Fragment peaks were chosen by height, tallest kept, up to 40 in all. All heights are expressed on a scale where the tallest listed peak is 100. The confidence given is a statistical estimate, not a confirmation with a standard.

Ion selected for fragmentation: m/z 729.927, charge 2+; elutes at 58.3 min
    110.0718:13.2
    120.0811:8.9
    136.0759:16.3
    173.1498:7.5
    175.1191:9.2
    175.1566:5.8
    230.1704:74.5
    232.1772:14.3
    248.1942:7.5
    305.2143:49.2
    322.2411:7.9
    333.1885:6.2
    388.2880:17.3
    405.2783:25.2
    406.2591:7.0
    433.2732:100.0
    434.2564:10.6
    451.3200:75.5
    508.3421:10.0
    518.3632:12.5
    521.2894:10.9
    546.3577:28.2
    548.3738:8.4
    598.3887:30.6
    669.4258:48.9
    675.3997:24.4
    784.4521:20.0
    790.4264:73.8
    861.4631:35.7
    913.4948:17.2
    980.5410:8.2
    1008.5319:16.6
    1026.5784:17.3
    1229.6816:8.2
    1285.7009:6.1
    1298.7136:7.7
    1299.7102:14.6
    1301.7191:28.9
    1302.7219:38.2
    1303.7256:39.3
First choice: [TMTpro]-QIEDAFK[TMTpro] - secure
Elemental formula: C54[13C]14H109N11[15N]4O19; Share of listed intensity explained: 62%; Bonds covered: 6 of 6; From protein: V-type proton ATPase subunit F (VHA-F, Q9ZQX4); Residues: 54-60; Protein's organism: Arabidopsis thaliana
Assignments:
- imm(F), 120.0811
- intact tag, 305.2143
- a1, 405.2783
- b1, 433.2732
- y1, 451.3200
- a2, 518.3632
- b2, 546.3577
- y2, 598.3887
- y3, 669.4258
- b3, 675.3997
- y4, 784.4521
- b4, 790.4264
- b5, 861.4631
- y5, 913.4948
- a6, 980.5410
- b6, 1008.5319
- y6, 1026.5784

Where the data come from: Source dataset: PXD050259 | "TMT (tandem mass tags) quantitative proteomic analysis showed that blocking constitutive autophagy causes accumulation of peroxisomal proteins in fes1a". The sample comes from Arabidopsis thaliana. Sample details: material: seedlings; medium: MS solid medium. Digestion: trypsin. Spectra were recorded on Q Exactive HF using HCD fragmentation.